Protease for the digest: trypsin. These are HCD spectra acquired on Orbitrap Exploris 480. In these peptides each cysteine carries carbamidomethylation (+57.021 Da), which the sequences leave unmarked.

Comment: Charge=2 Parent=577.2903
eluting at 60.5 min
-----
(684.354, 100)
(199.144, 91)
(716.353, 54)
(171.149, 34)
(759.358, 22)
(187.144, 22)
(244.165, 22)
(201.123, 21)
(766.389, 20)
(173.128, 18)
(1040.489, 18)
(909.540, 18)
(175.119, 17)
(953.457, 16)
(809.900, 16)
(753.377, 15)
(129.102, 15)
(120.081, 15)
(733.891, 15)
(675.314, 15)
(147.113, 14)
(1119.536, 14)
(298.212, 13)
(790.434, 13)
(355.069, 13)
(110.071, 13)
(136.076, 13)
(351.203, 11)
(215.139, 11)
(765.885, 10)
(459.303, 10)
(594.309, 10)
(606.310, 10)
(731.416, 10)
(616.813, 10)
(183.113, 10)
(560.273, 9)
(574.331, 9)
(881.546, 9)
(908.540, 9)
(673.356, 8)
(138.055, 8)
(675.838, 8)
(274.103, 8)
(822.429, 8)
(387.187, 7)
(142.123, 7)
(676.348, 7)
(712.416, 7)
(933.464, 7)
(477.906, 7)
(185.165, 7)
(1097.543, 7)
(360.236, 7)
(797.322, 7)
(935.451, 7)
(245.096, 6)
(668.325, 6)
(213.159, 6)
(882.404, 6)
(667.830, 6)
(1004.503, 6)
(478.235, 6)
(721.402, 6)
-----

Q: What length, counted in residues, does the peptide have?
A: The peptide has 11 residues.

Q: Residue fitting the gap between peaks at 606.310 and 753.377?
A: A difference of 147.067 is observed; it matches phenylalanine (F), residue mass 147.068.

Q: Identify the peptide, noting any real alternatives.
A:
- ISAEFGSDVTK (0.99)

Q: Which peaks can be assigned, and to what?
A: 147.113 = y1 +K, 606.310 = y6, 753.377 = y7 +F, 953.457 = y9 +AE, 1040.489 = y10 +S, 201.123 = b2 +IS, 129.102 = y1-H2O, 935.451 = y9-H2O, 183.113 = b2-H2O, 173.128 = a2, 244.165 = a3, 120.081 = Imm-F
Apparently also in the isolation window: ITPAHDFNDFDVGKR, 3+, precursor 577.95. Ions: 175.119 = y1, 215.139 = b2, 360.236 = y3, 459.303 = y4, 574.331 = y5, 721.402 = y6, 1097.543 = y9